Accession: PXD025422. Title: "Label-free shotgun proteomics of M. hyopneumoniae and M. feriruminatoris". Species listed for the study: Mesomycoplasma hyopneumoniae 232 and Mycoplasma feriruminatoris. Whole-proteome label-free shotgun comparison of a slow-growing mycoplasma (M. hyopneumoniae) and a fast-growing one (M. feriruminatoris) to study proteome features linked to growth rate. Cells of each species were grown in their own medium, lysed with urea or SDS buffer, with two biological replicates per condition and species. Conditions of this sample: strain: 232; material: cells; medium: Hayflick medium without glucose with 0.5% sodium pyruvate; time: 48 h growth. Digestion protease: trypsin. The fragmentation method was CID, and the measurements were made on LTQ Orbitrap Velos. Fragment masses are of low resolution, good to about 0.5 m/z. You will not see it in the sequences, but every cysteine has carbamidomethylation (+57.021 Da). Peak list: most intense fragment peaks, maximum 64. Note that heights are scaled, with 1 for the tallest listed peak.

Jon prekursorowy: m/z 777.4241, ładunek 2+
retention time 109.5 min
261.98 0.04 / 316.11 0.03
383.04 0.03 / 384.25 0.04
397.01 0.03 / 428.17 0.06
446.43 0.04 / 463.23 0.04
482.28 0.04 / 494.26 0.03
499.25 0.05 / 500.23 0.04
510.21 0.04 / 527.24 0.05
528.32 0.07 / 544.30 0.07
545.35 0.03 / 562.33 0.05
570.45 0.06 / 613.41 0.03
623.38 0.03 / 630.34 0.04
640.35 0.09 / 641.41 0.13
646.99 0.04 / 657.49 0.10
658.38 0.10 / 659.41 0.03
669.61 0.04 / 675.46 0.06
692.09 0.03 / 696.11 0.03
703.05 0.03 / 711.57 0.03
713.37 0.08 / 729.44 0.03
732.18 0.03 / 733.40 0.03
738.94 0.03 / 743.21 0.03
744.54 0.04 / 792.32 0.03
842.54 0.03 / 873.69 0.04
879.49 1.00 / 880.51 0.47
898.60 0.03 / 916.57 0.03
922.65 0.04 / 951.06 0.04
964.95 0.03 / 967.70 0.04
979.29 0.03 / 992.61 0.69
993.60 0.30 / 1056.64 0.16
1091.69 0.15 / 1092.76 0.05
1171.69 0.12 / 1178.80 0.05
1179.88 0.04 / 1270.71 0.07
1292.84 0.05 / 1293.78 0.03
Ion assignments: 879.49 (y7); 992.61 (y8); 880.51 (y7 iso1); 993.60 (y8 iso1); 1091.69 (y9); 657.49 (b6-H2O); 544.30 (b5-H2O); 570.45 (y4); 675.46 (b6); 1092.76 (y9 iso1); 1292.84 (y11); 562.33 (b5); 1178.80 (y10); 967.70 (b9-NH3); 463.23 (b4); 646.99 (y11^2); 1179.88 (y10 iso1); 1293.78 (y11 iso1)
Leading candidate: FNNSVIPIVEFFK
Confidence: very strong, 99%
Also possible: none found
Modifications: none | Monoisotopic mass: 1552.8290 Da | Precursor error: +3.0 ppm | Share of listed intensity explained: 61% | Bonds covered: 6 of 12 | Taxon: Mesomycoplasma hyopneumoniae | Observed mass: 1552.834 Da